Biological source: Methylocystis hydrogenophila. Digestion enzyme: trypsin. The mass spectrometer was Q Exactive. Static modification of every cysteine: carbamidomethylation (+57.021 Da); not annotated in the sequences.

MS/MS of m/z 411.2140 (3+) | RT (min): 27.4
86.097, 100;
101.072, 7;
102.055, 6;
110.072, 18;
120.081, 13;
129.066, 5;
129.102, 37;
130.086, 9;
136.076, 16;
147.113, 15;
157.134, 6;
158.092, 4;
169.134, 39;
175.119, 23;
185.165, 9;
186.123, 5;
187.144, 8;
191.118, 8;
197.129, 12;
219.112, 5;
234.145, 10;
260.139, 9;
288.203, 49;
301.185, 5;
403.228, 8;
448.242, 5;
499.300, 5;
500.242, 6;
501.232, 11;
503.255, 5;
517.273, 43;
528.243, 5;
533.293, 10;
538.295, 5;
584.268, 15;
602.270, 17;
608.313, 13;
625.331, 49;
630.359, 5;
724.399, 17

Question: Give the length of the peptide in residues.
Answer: The peptide has 11 residues.

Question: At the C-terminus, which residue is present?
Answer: Arginine (R)

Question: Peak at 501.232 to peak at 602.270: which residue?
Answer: The residue matching the gap of 101.038 is threonine (T), residue mass 101.048.

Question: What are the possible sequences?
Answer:
1. KADGETINDLR: very strong, 99%

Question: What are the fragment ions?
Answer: 175.12 = y1, 288.20 = y2, 403.23 = y3, 517.27 = y4, 630.36 = y5, 501.23 = b5, 602.27 = b6, 158.09 = y1-NH3, 500.24 = y4-NH3, 584.27 = b6-H2O, 86.10 = immonium L/I, 102.06 = immonium E

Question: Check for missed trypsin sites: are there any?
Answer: 1 skipped, after K1.

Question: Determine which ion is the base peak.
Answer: The peak at m/z 86.097 comes from immonium L/I, that is, the immonium ion of leucine or isoleucine.

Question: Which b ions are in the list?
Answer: b5 and b6.